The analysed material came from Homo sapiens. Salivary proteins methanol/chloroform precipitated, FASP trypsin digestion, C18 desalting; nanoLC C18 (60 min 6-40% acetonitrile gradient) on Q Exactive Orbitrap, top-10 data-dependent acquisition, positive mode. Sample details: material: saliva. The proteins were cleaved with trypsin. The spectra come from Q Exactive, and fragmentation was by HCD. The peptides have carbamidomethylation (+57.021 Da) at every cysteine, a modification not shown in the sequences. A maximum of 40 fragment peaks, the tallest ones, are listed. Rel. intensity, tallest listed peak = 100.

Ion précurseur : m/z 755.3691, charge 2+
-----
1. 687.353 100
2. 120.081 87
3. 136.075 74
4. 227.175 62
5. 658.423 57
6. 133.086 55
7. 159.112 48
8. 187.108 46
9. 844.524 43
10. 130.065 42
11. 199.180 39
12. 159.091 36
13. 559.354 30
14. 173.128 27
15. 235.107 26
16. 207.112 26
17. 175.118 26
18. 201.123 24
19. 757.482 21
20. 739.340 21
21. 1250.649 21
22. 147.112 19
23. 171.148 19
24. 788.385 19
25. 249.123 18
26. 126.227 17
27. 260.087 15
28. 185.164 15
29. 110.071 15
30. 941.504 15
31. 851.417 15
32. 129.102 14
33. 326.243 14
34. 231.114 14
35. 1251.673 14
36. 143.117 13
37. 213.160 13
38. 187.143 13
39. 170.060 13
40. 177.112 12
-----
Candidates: unassigned